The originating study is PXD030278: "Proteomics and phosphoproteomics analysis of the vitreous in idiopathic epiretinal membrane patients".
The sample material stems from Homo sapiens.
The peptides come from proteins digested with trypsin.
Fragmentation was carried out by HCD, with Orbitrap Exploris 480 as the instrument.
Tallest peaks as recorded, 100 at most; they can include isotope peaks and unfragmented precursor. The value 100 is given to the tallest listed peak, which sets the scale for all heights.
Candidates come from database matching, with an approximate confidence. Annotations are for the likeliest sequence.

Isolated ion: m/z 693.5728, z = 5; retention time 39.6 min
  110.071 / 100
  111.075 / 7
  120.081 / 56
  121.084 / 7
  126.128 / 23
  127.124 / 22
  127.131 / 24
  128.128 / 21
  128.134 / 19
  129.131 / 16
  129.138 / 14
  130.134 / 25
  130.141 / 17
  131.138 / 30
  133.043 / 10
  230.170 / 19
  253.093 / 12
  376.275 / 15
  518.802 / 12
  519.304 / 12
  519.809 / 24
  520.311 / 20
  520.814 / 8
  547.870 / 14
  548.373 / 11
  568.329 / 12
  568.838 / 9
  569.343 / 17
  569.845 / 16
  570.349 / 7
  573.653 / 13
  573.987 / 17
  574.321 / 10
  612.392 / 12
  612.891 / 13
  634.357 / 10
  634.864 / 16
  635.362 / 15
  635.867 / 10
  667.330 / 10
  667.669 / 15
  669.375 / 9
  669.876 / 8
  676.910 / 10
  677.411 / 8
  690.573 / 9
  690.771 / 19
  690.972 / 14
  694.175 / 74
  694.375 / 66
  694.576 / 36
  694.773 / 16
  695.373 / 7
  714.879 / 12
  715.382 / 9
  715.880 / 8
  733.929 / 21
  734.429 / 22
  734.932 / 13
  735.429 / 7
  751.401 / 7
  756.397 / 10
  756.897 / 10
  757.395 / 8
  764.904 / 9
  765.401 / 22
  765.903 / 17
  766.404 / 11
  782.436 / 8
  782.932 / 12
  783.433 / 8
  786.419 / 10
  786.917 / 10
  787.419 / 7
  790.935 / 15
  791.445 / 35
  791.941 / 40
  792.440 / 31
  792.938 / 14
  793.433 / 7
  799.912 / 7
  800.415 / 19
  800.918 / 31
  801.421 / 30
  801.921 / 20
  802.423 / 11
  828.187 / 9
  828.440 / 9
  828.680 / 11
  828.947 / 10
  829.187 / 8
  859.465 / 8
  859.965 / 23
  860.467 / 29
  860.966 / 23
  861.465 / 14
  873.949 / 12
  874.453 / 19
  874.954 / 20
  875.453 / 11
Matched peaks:
ion	m/z
y1 +K[TMT6plex]	376.275
y5++	547.870
y6++ +E	612.392
y7++ +E	676.910
y8++ +N	733.929
y9++ +D	791.445
y10++ +H	859.965
y10+++	573.653
b7++	519.809
b8++ +V	569.343
b12++	799.912
y9-H2O++	782.436
y9-NH3++	782.932
imm H	110.071
imm F	120.081
imm C(cam)	133.043
tag ion	230.170
tag reporter	126.128
tag reporter	127.124
tag reporter	127.131
tag reporter	128.128
tag reporter	128.134
tag reporter	129.131
tag reporter	129.138
tag reporter	130.134
tag reporter	130.141
tag reporter	131.138
imm H M+1	111.075
imm F M+1	121.084
b7++ M+1	520.311
b7++ M+2	520.814
y5++ M+1	548.373
b8++ M+1	569.845
b8++ M+2	570.349
y10+++ M+1	573.987
y10+++ M+2	574.321
y6++ M+1	612.891
y7++ M+1	677.411
y8++ M+1	734.429
y8++ M+2	734.932
y8++ M+3	735.429
y9-NH3++ M+1	783.433
y9++ M+1	791.941
y9++ M+2	792.440
y9++ M+3	792.938
y10++ M+1	860.467
y10++ M+2	860.966
y10++ M+3	861.465
Sequences that fit:
  [TMT6plex]-LVRPEVDVM[Oxidation]C[Carbamidomethyl]T[Dehydrated]AFHDNEETFLK[TMT6plex]K[TMT6plex]	0.50
  [TMT6plex]-LVRPEVDVMC[Carbamidomethyl]T[Dehydrated]AFH[Oxidation]DNEETFLK[TMT6plex]K[TMT6plex]	0.40
  other	0.10
Localization is not certain.
Source protein: Albumin (ALB, P02768)
Species: Homo sapiens